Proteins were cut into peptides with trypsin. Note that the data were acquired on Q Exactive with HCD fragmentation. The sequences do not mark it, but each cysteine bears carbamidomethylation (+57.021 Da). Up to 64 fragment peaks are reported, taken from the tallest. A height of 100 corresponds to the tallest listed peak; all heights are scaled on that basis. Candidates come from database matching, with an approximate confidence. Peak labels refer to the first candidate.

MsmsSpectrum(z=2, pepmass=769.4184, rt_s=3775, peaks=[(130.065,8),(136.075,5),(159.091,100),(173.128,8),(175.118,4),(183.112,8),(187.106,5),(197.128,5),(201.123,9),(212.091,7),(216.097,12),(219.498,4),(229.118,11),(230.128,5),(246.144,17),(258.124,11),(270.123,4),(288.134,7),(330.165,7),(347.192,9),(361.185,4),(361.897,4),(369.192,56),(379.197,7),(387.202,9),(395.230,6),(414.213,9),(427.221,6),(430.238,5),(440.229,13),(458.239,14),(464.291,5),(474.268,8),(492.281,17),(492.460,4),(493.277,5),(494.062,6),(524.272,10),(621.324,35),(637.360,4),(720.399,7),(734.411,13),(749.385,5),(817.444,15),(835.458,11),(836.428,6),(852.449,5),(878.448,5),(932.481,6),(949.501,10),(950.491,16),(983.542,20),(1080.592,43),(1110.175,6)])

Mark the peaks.
| m/z | ion |
|---|---|
| 159.091 | W immonium |
| 369.192 | b3-H2O |
| 1080.592 | y10 |
| 621.324 | int PPPSIE |
| 983.542 | y9 |
| 492.281 | int PPPSI |
| 246.144 | y2 |
| 458.239 | b4 |
| 440.229 | b4-H2O |
| 216.097 | int TN |
| 229.118 | y2-NH3 |
| 258.124 | int WA |
| 524.272 | int PPSIE |
| 201.123 | b2 |
| 387.202 | b3 |
| 347.192 | y3 |
| 173.128 | a2 |
| 183.112 | b2-H2O |
| 330.165 | y3-NH3 |
| 379.197 | int PPPS |
| 288.134 | int TW |
| 395.230 | int PPSI |
| 836.428 | b8 |
| 427.221 | int PSIE |
| 230.128 | int WA-CO |
| 270.123 | int TW-H2O |

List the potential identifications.
VTWAPPPSIELTNL - high

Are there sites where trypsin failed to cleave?
No site was missed.

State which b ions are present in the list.
b2, b3, b4 and b8.

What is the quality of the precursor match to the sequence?
By calculation the m/z is 769.4167, which means an error of +2.2 ppm.